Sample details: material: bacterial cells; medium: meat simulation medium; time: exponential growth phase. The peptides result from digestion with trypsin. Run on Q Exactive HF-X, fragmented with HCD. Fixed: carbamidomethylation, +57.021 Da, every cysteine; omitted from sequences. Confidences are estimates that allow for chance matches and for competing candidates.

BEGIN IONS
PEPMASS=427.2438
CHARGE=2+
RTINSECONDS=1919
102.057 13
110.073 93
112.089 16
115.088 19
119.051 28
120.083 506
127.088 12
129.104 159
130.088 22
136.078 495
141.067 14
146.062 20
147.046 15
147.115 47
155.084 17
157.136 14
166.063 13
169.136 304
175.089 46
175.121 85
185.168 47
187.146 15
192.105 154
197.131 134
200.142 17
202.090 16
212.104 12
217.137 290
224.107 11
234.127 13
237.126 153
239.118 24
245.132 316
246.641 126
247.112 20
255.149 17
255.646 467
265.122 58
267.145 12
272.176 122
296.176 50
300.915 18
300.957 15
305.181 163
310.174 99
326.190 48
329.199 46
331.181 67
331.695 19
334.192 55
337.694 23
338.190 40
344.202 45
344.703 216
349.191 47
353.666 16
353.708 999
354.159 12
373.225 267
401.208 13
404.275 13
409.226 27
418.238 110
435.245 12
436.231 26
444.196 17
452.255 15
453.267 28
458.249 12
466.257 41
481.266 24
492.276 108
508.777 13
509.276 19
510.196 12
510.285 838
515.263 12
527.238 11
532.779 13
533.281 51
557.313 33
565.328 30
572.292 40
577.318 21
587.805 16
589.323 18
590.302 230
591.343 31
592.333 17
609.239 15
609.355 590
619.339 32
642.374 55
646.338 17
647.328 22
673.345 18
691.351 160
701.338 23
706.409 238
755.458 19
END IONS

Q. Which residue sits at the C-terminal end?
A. R = arginine.

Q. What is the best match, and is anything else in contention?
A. FPVHTPR (confident)

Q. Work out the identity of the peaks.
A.
110.073 imm(H)
112.089 imm(R-NH3)
120.083 imm(F)
169.136 internal PV-CO
175.121 y1
197.131 internal PV
217.137 a2
239.118 internal HT
245.132 b2
246.641 y4-H2O²⁺
255.149 y2-NH3
255.646 y4²⁺
272.176 y2
296.176 y5-H2O²⁺
305.181 y5²⁺
326.190 b3-H2O
331.181 b6-H2O²⁺
334.192 internal PVH
344.202 b3
344.703 y6-H2O²⁺
353.708 y6²⁺
373.225 y3
418.238 parent-H2O²⁺
453.267 a4
481.266 b4
492.276 y4-H2O
510.285 y4
591.343 y5-H2O
592.333 y5-NH3
609.355 y5
706.409 y6

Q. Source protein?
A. Large ribosomal subunit protein bL19 (rplS, A0A2R8A0K7, Carnobacterium divergens), residues 74 to 80 (shared; other genes: 1).